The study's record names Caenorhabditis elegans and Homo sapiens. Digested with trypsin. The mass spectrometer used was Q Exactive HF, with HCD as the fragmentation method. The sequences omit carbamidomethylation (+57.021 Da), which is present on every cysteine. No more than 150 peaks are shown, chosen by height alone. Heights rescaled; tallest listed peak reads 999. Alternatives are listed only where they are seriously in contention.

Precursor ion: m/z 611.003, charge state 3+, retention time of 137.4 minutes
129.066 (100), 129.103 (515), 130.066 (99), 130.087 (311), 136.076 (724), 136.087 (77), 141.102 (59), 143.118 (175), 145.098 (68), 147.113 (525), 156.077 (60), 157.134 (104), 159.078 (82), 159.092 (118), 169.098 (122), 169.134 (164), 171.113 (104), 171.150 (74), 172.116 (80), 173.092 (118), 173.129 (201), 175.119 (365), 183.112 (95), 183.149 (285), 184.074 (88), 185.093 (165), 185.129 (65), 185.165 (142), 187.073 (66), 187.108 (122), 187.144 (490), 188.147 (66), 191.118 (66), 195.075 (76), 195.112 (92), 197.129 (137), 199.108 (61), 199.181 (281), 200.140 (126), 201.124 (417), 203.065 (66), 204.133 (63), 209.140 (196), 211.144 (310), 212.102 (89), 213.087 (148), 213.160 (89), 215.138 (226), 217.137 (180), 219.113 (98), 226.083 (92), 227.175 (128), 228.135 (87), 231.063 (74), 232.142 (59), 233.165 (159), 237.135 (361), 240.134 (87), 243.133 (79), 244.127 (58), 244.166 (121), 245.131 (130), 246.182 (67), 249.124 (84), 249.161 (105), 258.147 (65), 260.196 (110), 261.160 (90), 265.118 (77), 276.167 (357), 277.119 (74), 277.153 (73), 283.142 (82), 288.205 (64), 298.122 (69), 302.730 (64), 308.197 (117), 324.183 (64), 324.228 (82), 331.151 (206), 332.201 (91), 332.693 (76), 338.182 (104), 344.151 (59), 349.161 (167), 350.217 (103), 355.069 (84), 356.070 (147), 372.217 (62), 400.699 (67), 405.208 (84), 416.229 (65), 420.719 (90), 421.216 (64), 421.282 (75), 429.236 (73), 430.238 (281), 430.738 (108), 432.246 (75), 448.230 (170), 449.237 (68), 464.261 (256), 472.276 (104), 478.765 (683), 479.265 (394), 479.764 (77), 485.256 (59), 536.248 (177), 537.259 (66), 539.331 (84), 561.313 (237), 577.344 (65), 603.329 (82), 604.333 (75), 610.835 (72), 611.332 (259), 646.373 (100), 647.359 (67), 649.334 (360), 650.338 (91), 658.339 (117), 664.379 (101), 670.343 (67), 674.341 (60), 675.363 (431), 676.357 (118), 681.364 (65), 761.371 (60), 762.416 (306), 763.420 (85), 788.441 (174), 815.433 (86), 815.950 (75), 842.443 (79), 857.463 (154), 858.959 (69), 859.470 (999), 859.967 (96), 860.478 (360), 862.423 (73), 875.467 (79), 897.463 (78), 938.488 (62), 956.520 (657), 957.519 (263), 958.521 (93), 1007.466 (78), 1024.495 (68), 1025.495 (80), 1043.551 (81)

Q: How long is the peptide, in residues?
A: Length: 16 residues.

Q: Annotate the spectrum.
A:
- 175.12: y1
- 276.17: y2
- 405.21: y3
- 536.25: y4
- 649.33: y5
- 762.42: y6
- 859.47: y7
- 430.24: y7 2+
- 956.52: y8
- 478.77: y8 2+
- 1043.55: y9
- 212.10: b2
- 349.16: b3
- 448.23: b4
- 561.31: b5
- 675.36: b6
- 338.18: b6 2+
- 788.44: b7
- 875.47: b8
- 842.44: y7-NH3
- 195.08: b2-NH3
- 331.15: b3-H2O
- 857.46: b8-H2O
- 429.24: b8-H2O 2+
- 647.36: a6
- 308.20: PPL internal
- 324.23: PLL internal
- 350.22: HVL internal
- 421.28: PPLL internal
- 464.26: HVLN internal
- 681.36: PPLLME internal
- 430.74: y7 2+ isotope
- 449.24: b4 isotope
- 479.27: y8 2+ isotope
- 479.76: y8 2+ 2nd isotope
- 650.34: y5 isotope
- 763.42: y6 isotope
- 860.48: y7 isotope
- 957.52: y8 isotope
- 958.52: y8 2nd isotope

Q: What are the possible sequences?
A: NPHVLNISPPLLMETR, 0.99

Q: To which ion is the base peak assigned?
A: The ion y7 accounts for m/z 859.470: the last 7 residues (PLLMETR), charge 1+.